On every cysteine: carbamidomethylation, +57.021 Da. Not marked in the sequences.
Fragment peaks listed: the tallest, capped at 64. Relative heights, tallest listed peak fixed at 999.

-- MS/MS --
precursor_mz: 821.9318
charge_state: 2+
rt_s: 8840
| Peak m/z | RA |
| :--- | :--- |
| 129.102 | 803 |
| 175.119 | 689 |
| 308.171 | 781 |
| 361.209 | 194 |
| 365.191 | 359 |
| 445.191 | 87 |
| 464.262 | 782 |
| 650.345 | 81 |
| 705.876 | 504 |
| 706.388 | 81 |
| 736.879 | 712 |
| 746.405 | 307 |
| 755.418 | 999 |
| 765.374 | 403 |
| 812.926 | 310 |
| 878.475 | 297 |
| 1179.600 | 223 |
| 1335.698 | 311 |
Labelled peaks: [(361.209, "y3 +KVD"), (1179.600, "y9"), (1335.698, "y11 +GV"), (736.879, "y12++ +H"), (308.171, "b3 +LGH"), (365.191, "b4 +G"), (464.262, "b5 +V"), (650.345, "b6 +W"), (765.374, "b7 +D"), (705.876, "b12++"), (755.418, "b13++ +V"), (746.405, "b13-H2O++"), (812.926, "precursor-H2O++")]
Peptide call: LGHGVWDLKFEKVD, probability 0.99
Monoisotopic mass: 1641.8515 Da
Precursor error: -1.5 ppm
Source protein: tRNA (guanine-N(7)-)-methyltransferase (trmB, Q88CS7)
Taxon: Pseudomonas putida
Residues whose order the peaks leave open: L1-G2, L8-E11

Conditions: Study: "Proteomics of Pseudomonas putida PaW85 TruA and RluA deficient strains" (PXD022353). The material is from Pseudomonas putida KT2440. Sample details: strain: PaW85 (KT2440 isogenic); material: whole cells; genotype: rluA deletion; medium: M9 glucose + casamino acids; time: mid-log phase. Enzymatic digestion was performed using trypsin. The instrument was LTQ Orbitrap XL.